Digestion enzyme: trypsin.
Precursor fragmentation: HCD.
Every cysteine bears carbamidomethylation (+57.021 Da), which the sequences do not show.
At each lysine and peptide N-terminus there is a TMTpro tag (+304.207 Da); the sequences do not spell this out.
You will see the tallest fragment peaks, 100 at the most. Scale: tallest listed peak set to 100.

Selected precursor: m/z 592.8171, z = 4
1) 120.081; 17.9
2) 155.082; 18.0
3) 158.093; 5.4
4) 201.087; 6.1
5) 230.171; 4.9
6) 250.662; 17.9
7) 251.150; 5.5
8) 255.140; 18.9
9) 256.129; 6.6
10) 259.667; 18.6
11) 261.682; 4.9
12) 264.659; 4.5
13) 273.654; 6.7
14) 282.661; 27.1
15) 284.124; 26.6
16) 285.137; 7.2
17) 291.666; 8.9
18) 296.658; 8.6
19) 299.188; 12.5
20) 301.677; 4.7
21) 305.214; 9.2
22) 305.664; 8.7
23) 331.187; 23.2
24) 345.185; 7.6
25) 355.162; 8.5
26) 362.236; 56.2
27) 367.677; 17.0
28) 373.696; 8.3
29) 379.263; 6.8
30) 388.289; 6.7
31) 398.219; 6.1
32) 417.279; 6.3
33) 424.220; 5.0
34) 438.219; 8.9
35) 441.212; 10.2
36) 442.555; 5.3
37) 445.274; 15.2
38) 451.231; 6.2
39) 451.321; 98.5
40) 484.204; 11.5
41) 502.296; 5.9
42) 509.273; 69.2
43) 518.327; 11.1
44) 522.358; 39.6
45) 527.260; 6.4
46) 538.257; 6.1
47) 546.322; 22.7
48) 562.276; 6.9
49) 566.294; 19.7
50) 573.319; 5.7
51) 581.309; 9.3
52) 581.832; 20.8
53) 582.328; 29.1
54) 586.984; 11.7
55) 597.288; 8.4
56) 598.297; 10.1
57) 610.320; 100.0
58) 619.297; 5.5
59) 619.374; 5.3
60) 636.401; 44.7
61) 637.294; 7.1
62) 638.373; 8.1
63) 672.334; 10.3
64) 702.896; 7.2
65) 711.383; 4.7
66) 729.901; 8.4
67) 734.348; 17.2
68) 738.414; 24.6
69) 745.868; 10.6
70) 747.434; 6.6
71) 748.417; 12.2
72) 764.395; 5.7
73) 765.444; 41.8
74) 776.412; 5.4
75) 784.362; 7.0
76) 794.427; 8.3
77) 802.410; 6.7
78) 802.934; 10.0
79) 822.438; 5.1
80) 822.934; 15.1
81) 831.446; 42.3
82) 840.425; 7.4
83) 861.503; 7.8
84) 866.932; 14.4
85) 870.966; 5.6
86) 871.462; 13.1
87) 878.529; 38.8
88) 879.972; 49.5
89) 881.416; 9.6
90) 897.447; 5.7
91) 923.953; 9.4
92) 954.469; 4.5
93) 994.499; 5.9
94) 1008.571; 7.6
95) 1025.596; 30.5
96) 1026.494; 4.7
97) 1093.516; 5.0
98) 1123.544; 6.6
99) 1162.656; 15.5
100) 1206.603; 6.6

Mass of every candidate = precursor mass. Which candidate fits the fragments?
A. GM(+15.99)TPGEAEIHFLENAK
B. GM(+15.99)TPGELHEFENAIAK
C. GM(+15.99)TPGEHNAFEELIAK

A. Match counts for b and y ions: 27 for A, 13 for B and 13 for C.

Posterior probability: 99%
Fragment matches:
- 120.081: imm(F)
- 155.082: int. PG
- 201.087: int. EA
- 251.150: int. IH
- 256.129: int. TPG
- 261.682: y2^2
- 284.124: int. PGE
- 285.137: int. HF
- 305.214: tag ion
- 355.162: int. PGEA
- 362.236: b1
- 398.219: int. IHF
- 445.274: b2-CH4SO
- 451.231: int. AEIH
- 451.321: y1
- 484.204: int. PGEAE
- 509.273: b2
- 522.358: y2
- 527.260: int. EIHF
- 546.322: b3-CH4SO
- 573.319: y7-NH3^2
- 581.832: y7^2
- 582.328: a3
- 586.984: y13^3
- 597.288: int. PGEAEI
- 610.320: b3
- 619.374: y3-NH3
- 636.401: y3
- 638.373: y8^2
- 672.334: b10^2
- 702.896: y9^2
- 729.901: y10-NH3^2
- 738.414: y10^2
- 745.868: b11^2
- 747.434: y4-H2O
- 748.417: y4-NH3
- 764.395: b5
- 765.444: y4
- 794.427: y11-NH3^2
- 802.410: b12^2
- 802.934: y11^2
- 822.438: y12-H2O^2
- 822.934: y12-NH3^2
- 831.446: y12^2
- 861.503: y5-NH3
- 866.932: b13^2
- 870.966: y13-H2O^2
- 871.462: y13-NH3^2
- 878.529: y5
- 879.972: y13^2
- 923.953: b14^2
- 1008.571: y6-NH3
- 1025.596: y6
- 1093.516: b8
- 1162.656: y7
- 1206.603: b9